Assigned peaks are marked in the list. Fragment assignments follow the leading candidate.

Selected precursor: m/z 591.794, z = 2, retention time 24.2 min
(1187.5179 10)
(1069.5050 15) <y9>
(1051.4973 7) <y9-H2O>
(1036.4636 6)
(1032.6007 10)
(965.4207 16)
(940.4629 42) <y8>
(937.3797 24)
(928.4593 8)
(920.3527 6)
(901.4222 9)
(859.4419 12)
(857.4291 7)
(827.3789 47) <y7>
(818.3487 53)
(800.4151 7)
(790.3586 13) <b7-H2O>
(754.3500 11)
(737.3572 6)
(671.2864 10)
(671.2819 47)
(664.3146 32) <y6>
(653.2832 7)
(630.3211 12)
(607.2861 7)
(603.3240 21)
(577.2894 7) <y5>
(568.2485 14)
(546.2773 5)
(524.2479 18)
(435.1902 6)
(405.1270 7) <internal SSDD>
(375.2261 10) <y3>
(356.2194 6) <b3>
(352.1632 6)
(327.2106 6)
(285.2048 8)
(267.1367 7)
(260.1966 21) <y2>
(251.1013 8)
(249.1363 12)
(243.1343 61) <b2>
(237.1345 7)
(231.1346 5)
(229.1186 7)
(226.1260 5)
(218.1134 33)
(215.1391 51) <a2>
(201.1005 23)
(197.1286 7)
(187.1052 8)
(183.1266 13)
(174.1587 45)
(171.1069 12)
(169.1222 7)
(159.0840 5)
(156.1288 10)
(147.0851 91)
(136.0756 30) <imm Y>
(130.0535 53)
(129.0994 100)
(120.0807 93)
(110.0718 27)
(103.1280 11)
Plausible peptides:
1. IEIYSSDDLK (prob. 0.90)
Explained intensity: 27%; Bond coverage: 7 of 9; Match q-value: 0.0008; Precursor neutral mass: 1181.573 Da; Order not fixed by the main ion series: S6-D7, L9-K10

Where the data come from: Cleavage enzyme: trypsin.